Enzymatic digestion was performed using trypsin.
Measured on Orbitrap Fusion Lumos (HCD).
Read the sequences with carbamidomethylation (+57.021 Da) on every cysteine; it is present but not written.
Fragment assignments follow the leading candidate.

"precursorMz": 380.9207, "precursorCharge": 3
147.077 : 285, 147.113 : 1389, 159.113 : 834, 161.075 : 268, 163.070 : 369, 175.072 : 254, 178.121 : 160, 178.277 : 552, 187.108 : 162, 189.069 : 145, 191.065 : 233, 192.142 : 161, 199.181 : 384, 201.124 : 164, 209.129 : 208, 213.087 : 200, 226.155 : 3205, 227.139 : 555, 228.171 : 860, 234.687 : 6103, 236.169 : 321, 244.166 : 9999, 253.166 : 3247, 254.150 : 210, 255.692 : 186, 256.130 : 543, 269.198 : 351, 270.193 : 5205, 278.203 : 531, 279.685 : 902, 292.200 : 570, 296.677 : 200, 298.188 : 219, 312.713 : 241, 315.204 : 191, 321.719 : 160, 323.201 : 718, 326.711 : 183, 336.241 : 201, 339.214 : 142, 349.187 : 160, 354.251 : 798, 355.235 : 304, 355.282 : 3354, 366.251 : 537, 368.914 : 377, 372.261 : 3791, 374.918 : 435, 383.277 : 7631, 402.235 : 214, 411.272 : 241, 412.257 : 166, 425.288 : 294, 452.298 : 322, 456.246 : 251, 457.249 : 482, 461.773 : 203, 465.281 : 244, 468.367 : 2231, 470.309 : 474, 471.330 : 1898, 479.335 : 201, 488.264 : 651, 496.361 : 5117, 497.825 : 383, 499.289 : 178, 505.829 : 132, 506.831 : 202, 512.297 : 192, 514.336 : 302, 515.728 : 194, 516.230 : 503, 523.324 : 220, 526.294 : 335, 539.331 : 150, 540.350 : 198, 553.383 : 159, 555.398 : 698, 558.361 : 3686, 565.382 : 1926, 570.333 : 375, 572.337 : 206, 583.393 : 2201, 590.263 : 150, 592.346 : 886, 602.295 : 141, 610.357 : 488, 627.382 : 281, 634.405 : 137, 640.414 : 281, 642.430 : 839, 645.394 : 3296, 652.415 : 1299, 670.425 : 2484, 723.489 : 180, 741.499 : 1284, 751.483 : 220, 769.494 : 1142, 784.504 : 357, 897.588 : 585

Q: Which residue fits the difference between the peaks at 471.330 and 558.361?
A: Difference 87.031, in line with serine (S) (residue mass 87.032).

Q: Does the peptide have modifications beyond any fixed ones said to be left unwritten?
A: No.

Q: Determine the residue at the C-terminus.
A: Lysine (K).

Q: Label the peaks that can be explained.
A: 147.113 -> y1 +K; 244.166 -> y2 +P; 372.261 -> y3 +K; 471.330 -> y4 +V; 236.169 -> y4 2+; 558.361 -> y5 +S; 279.685 -> y5 2+; 645.394 -> y6 +S; 323.201 -> y6 2+; 514.336 -> y9 2+ +RLL; 270.193 -> b2 +LR; 383.277 -> b3 +L; 192.142 -> b3 2+; 496.361 -> b4 +L; 583.393 -> b5 +S; 292.200 -> b5 2+; 670.425 -> b6 +S; 769.494 -> b7 +V; 897.588 -> b8 +K; 497.825 -> b9 2+ +P; 226.155 -> y2-H2O; 227.139 -> y2-NH3; 354.251 -> y3-H2O; 355.235 -> y3-NH3; 178.121 -> y3-NH3 2+; 540.350 -> y5-H2O; 627.382 -> y6-H2O; 253.166 -> b2-NH3; 366.251 -> b3-NH3; 479.335 -> b4-NH3; 565.382 -> b5-H2O; 652.415 -> b6-H2O; 326.711 -> b6-H2O 2+; 751.483 -> b7-H2O; 355.282 -> a3; 468.367 -> a4; 555.398 -> a5; 642.430 -> a6; 741.499 -> a7; 374.918 -> precursor-H2O 3+; 147.077 -> int. SS-CO; 159.113 -> int. SV-CO; 175.072 -> int. SS; 187.108 -> int. SV; 201.124 -> int. LS; 228.171 -> int. VK; 315.204 -> int. SVK; 402.235 -> int. SSVK; 412.257 -> int. SVKP; 470.309 -> int. RLLS

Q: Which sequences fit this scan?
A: LRLLSSVKPK
Assignment confidence: 99%

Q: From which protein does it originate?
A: Synergin gamma (SYNRG, Q9UMZ2, Homo sapiens), residues 150 to 159; the same sequence is also encoded elsewhere (other genes: 1).

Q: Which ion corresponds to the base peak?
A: The peak at m/z 244.166 is y2: the last 2 residues (PK), charge 1+.

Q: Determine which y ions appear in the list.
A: y1, y2, y3, y4, y5, y6 and y9.

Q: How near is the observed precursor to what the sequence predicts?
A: The m/z should be 380.9203 in theory, so the error is +1.1 ppm.